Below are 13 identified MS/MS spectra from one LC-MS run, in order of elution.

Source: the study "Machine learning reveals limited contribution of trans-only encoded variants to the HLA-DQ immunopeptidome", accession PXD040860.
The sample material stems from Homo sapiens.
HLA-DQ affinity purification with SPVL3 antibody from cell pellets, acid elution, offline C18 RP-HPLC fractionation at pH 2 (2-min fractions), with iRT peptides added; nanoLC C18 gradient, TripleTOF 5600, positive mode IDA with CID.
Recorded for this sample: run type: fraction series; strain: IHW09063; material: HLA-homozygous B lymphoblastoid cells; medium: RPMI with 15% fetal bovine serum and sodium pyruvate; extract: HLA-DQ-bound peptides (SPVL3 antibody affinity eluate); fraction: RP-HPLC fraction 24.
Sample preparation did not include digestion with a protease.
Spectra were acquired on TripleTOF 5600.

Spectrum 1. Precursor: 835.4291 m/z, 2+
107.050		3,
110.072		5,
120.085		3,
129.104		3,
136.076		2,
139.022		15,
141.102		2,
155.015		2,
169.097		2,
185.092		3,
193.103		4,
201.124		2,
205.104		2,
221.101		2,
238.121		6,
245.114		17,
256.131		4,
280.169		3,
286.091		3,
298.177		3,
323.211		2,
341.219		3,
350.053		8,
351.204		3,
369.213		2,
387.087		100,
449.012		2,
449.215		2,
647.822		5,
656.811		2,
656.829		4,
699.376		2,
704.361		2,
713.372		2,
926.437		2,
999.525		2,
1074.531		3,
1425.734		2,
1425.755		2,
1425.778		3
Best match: APSIMKSLMDHTIPE
Est. probability: 0.90
Monoisotopic mass: 1668.8215 Da
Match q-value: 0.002
Observed mass: 1668.844 Da
Annotation: immonium H at 110.072; a2 at 141.102; b2 at 169.097; b3-H2O at 238.121; y2 at 245.114; b3 at 256.131; PSI-H2O internal at 280.169; PSI internal at 298.177; a4 at 341.219; b4-H2O at 351.204; b4 at 369.213; b12-H2O++ at 647.822; b12++ at 656.829; b13-H2O++ at 704.361; b13++ at 713.372; b10 at 1074.531; b13 at 1425.734

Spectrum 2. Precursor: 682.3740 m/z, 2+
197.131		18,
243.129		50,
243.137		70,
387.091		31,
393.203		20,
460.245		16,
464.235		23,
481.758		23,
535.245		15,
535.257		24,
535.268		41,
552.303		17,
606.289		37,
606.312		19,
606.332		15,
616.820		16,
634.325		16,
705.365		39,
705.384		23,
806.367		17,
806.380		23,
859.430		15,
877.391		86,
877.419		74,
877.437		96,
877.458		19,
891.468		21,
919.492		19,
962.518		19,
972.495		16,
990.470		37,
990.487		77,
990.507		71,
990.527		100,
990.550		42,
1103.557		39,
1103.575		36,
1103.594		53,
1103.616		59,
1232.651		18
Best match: APGTHAAVGDLLEL
Est. probability: 0.99
Monoisotopic mass: 1362.7143 Da
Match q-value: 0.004
Observed mass: 1362.733 Da
Annotation: y2-H2O at 243.137; b5 at 464.235; b6 at 535.257; PGTHAA internal at 535.268; b12++ at 552.303; b7 at 606.289; b13++ at 616.820; b8 at 705.365; b10-H2O at 859.430; b10 at 877.419; a11 at 962.518; b11-H2O at 972.495; b11 at 990.507; b12 at 1103.575; b13 at 1232.651

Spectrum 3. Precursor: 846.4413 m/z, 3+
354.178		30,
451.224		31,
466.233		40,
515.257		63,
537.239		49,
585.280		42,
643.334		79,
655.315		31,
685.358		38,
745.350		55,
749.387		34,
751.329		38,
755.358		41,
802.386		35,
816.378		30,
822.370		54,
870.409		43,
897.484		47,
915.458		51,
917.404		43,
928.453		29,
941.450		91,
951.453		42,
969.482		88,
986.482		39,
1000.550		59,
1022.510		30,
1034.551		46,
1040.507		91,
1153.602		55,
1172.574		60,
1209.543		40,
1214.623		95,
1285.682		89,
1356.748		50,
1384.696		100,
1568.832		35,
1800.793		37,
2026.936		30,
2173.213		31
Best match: RDKDTELGIADAVIAVDGINHDVT
Est. probability: 0.90
Monoisotopic mass: 2536.2769 Da
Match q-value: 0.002
Observed mass: 2536.302 Da
Annotation: b4 at 515.257; y5 at 585.280; b12++ at 643.334; b6 at 745.350; b14++ at 749.387; y7 at 755.358; y8 at 870.409; b8 at 915.458; y9-H2O at 951.453; y9 at 969.482; y10-H2O at 1022.510; y10 at 1040.507; y11 at 1153.602; b11 at 1214.623; b12 at 1285.682; b13 at 1384.696; b15 at 1568.832

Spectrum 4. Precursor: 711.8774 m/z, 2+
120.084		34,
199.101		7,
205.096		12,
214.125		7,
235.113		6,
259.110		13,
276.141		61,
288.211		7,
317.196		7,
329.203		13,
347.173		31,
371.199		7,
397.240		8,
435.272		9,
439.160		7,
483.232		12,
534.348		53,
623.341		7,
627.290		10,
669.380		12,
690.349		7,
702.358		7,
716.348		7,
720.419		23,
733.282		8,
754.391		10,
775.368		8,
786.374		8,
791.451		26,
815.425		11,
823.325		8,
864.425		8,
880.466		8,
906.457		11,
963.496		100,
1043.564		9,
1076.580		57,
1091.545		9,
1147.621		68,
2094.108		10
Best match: FQALGDAADIRFV
Est. probability: 0.99
Monoisotopic mass: 1421.7303 Da
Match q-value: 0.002
Observed mass: 1421.740 Da
Annotation: a1 at 120.084; b2-NH3 at 259.110; b2 at 276.141; b3 at 347.173; AADI internal at 371.199; y4 at 534.348; y6 at 720.419; y7 at 791.451; y8 at 906.457; y9 at 963.496; y10 at 1076.580; y11 at 1147.621

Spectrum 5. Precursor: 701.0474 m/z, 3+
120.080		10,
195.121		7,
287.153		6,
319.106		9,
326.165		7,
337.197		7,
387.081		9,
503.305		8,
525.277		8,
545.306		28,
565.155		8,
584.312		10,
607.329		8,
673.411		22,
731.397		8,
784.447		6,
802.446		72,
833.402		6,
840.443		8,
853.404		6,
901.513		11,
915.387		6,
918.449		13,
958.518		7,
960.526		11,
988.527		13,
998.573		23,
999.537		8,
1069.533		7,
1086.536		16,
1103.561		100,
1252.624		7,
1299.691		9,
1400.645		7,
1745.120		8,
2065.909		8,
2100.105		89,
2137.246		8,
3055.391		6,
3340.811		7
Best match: NADLFRGTLDPVEKALRDA
Est. probability: 0.90
Monoisotopic mass: 2100.0964 Da
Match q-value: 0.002
Observed mass: 2100.120 Da
Annotation: immonium F at 120.080; y6++ at 337.197; y5 at 545.306; y6 at 673.411; y7-H2O at 784.447; y7 at 802.446; y8 at 901.513; y17++ at 958.518; a9 at 960.526; b9 at 988.527; y9 at 998.573; b10-NH3 at 1086.536; b10 at 1103.561; b12 at 1299.691

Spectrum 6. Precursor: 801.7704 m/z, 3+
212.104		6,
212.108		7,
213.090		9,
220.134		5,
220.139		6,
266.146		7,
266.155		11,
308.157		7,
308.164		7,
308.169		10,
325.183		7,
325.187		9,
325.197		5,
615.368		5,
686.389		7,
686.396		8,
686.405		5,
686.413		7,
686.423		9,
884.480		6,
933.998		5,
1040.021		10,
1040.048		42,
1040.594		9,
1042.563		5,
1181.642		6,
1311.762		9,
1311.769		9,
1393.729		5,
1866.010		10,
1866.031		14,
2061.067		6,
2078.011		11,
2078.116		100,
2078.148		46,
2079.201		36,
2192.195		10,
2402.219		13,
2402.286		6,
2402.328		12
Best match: NPLPDVQVNDLRGALDAQLRQA
Est. probability: 0.90
Monoisotopic mass: 2402.2666 Da
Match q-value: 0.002
Observed mass: 2402.289 Da
Annotation: b2 at 212.104; b3-NH3 at 308.157; b3 at 325.187; y5 at 615.368; y6 at 686.396; y16++ at 884.480; y17++ at 933.998; y19++ at 1040.048; y10 at 1042.563; y11-NH3 at 1181.642; y12 at 1311.762; y19-H2O at 2061.067; y20 at 2192.195

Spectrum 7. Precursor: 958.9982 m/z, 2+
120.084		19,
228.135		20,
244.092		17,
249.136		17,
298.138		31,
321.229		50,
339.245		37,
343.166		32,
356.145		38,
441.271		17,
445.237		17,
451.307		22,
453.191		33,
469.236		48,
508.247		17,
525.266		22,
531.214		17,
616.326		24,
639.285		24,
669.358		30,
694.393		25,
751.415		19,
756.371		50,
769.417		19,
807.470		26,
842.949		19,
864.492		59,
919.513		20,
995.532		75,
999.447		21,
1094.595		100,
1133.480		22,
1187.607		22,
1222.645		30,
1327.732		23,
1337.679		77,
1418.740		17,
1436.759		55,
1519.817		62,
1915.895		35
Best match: KPIPEELGMVQDVTFVD
Est. probability: 0.99
Monoisotopic mass: 1915.9601 Da
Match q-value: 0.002
Observed mass: 1915.982 Da
Annotation: immonium F at 120.084; VQ internal at 228.135; QD internal at 244.092; b3-H2O at 321.229; b3 at 339.245; VQD internal at 343.166; PEE internal at 356.145; IPEE internal at 469.236; b12++ at 669.358; b6 at 694.393; b14++ at 769.417; b7 at 807.470; b15++ at 842.949; b8 at 864.492; b9 at 995.532; b10 at 1094.595; b11 at 1222.645; b12 at 1337.679; b13-H2O at 1418.740; b13 at 1436.759; b14-H2O at 1519.817

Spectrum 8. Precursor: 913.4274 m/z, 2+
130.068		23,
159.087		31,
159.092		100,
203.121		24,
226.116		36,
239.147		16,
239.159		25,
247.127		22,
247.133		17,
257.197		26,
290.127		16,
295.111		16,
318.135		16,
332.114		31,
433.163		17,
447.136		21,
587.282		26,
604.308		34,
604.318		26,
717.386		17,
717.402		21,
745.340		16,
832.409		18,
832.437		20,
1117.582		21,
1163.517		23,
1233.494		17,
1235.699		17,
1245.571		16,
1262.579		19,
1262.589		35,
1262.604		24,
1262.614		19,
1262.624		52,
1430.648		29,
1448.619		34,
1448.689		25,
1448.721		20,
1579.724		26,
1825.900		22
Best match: FDKNVLDSEDVWMVE
Est. probability: 0.99
Monoisotopic mass: 1824.8240 Da
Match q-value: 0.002
Observed mass: 1824.840 Da
Annotation: immonium W at 159.092; y2 at 247.127; DSED internal at 447.136; b5-NH3 at 587.282; b5 at 604.308; b6 at 717.386; b7 at 832.409; b10 at 1163.517; b11-NH3 at 1245.571; b11 at 1262.589; b12-H2O at 1430.648; b12 at 1448.689; b13 at 1579.724

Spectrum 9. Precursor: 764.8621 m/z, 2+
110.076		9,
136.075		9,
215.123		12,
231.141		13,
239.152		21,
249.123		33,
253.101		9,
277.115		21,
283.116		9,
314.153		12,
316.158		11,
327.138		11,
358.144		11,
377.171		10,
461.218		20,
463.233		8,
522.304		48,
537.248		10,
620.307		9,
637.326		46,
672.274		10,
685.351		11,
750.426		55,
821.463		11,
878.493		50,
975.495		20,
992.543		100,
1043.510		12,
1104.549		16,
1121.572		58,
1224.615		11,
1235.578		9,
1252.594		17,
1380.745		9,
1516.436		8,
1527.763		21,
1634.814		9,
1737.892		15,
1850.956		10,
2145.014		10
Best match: EFMENGALDSFLR
Est. probability: 0.99
Monoisotopic mass: 1527.7028 Da
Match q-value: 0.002
Observed mass: 1527.710 Da
Annotation: a2 at 249.123; b2 at 277.115; LDS internal at 316.158; y4 at 522.304; y5-NH3 at 620.307; y5 at 637.326; y6 at 750.426; y7 at 821.463; y8 at 878.493; y9-NH3 at 975.495; y9 at 992.543; y10-NH3 at 1104.549; y10 at 1121.572; y11-NH3 at 1235.578; y11 at 1252.594

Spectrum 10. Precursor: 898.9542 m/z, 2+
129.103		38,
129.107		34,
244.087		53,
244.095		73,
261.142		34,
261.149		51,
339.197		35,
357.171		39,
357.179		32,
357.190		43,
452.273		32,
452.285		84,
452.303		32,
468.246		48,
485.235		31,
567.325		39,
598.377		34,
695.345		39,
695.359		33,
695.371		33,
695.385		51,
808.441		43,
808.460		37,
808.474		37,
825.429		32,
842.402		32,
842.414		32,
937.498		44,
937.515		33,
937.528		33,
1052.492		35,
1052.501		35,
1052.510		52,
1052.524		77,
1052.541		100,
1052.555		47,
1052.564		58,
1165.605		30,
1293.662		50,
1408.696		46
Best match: [-17.0265]-QVKIDQIEDLQDQLE
Est. probability: 0.99
Monoisotopic mass: 1795.8840 Da
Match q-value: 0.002
Observed mass: 1795.894 Da
Annotation: y2 at 261.142; b3 at 339.197; IDQ internal at 357.179; b4 at 452.285; LQDQ internal at 485.235; b6 at 695.371; b7 at 808.460; b14++ at 825.429; y7-H2O at 842.402; b8 at 937.498; b9 at 1052.524; b10 at 1165.605; b11 at 1293.662; b12 at 1408.696

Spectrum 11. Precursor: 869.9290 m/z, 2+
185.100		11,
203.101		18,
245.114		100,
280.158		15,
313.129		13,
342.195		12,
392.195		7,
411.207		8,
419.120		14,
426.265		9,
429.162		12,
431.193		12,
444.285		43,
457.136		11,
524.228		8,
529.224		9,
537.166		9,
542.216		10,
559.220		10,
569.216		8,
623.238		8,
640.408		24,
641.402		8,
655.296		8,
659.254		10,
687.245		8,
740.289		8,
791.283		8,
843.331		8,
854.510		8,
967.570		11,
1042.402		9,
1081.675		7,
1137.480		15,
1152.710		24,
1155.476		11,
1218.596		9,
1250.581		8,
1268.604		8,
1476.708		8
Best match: SQSSASSEDYIIILPE
Est. probability: 0.90
Monoisotopic mass: 1737.8309 Da
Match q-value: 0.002
Observed mass: 1737.843 Da
Annotation: y2 at 245.114; b10 at 1042.402; b11-H2O at 1137.480; b11 at 1155.476; b12-H2O at 1250.581; b12 at 1268.604; b14-H2O at 1476.708

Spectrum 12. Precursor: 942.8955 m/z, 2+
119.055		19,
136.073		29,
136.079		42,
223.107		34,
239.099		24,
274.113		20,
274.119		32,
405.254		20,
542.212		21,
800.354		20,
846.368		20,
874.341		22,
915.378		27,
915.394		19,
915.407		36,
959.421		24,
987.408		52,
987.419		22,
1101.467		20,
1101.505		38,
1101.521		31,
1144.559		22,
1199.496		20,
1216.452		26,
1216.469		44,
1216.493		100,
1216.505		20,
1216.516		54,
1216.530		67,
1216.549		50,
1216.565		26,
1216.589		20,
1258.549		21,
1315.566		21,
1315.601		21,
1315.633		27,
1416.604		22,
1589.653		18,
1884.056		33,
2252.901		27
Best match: DWDDRWINDVEDSYG
Est. probability: 0.90
Monoisotopic mass: 1883.7598 Da
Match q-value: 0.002
Observed mass: 1883.776 Da
Annotation: immonium Y at 136.073; y2 at 239.099; a2 at 274.119; b6 at 874.341; a7 at 959.421; b7 at 987.419; b8 at 1101.467; b9-NH3 at 1199.496; b9 at 1216.505; b10 at 1315.566

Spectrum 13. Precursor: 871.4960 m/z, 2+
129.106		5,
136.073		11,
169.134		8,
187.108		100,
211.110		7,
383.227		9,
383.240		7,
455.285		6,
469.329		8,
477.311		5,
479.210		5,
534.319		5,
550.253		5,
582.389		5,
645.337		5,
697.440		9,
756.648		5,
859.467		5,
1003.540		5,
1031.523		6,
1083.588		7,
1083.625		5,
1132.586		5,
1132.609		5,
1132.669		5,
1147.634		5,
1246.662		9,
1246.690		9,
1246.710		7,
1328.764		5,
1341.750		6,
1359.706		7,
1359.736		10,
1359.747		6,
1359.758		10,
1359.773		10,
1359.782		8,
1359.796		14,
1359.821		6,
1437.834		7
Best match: VQKLLDAVDTYIPVPA
Est. probability: 0.90
Monoisotopic mass: 1740.9662 Da
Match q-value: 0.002
Observed mass: 1740.977 Da
Annotation: immonium Y at 136.073; y2 at 187.108; b2-NH3 at 211.110; y4 at 383.227; b4 at 469.329; VDTY internal at 479.210; b5 at 582.389; b6 at 697.440; b10 at 1083.588; b11 at 1246.662; b12-H2O at 1341.750; b12 at 1359.747